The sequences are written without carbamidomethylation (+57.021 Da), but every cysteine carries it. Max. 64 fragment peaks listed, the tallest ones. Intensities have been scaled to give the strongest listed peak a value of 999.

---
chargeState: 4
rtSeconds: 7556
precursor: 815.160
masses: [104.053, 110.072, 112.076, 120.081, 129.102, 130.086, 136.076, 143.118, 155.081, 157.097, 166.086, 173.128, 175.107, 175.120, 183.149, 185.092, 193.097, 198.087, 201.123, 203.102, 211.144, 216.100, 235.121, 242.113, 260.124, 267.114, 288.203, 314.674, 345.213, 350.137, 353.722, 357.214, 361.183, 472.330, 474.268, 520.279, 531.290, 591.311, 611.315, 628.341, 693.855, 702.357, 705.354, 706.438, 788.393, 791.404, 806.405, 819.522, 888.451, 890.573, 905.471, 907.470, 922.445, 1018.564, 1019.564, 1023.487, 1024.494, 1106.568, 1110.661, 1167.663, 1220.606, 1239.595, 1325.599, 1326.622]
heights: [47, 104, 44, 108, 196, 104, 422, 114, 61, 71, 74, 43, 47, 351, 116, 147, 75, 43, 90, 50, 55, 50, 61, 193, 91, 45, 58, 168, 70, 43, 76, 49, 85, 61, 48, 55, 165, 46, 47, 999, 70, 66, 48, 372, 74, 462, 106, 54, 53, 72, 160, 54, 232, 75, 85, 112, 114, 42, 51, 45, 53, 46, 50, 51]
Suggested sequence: KCDIDIRKDLYANNVLSGGTTMYPGIADR at M+1
How sure: fairly confident, 85%
Share of listed intensity explained: 58%; Measured neutral mass: 3256.611 Da (M+1 peak); Order not fixed by the main ion series: K1-T20, A27-D28
Fragment assignments:
y1+: 175.120
y3+: 361.183
y4+: 474.268
y5+: 531.290
y6+: 628.341
y6++: 314.674
y7+: 791.404
y8+: 922.445
y9+: 1023.487
y6-NH3+: 611.315
b11-NH3++: 702.357
int. PG: 155.081
int. LS-CO: 173.128
int. TT-CO: 175.107
int. TT-H2O: 185.092
int. GGT-H2O: 198.087
int. LS: 201.123
int. TT: 203.102
int. GGT: 216.100
int. GTT-H2O: 242.113
int. GTT: 260.124
int. KDL: 357.214
int. KDLY: 520.279
immonium M: 104.053
immonium Y: 136.076
y9+ isotope: 1024.494

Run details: The sample comes from Homo sapiens. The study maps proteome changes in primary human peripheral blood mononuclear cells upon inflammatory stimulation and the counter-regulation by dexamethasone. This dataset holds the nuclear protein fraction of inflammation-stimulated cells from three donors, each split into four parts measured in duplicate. The sample: material: peripheral blood mononuclear cells; treatment: inflammatory stimulation; extract: nuclear proteins; method: Q Exactive LC-MS/MS. Fragmentation type: HCD.